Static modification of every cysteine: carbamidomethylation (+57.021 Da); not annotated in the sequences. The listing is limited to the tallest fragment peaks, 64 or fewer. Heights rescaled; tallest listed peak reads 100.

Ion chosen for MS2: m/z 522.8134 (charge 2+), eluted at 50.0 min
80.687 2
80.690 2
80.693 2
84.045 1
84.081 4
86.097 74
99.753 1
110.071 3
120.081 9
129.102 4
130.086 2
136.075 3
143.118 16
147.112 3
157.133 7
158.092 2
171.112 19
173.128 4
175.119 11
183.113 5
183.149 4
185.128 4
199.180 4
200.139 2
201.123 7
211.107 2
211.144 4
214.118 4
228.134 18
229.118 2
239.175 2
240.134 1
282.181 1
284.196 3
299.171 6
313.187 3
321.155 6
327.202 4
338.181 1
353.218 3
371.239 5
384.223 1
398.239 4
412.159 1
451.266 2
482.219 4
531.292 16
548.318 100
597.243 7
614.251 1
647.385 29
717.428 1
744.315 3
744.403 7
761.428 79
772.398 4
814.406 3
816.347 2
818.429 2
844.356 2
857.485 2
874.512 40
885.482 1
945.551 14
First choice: VAINVPIYR
Reliability: firm
Formula: C49H81N13O12 | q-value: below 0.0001 | Source protein: Glutamate--cysteine ligase (A0A3Q0KCJ1) | Position in protein: 199-207 | Organism: Schistosoma mansoni | Order not shown by the fragments: none
Fragment ions: [(175.12, "y1"), (338.18, "y2"), (451.27, "y3"), (548.32, "y4"), (647.39, "y5"), (761.43, "y6"), (874.51, "y7"), (945.55, "y8"), (171.11, "b2"), (284.20, "b3"), (398.24, "b4"), (158.09, "y1-NH3"), (321.16, "y2-NH3"), (531.29, "y4-NH3"), (744.40, "y6-NH3"), (857.49, "y7-NH3"), (143.12, "a2"), (157.13, "int(AI-CO)"), (183.15, "int(PI-CO)"), (185.13, "int(AI)"), (200.14, "int(IN-CO)"), (211.14, "int(PI)"), (214.12, "int(NV)"), (228.13, "int(IN)"), (299.17, "int(AIN)"), (327.20, "int(INV)"), (86.10, "L/I immonium"), (136.08, "Y immonium")]

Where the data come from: The sample under study is from Schistosoma mansoni. Experimental condition: material: esophageal fragment of adult worm; time: adult, 45 days after mouse infection. Digestion protease: trypsin. The data come from Q Exactive HF.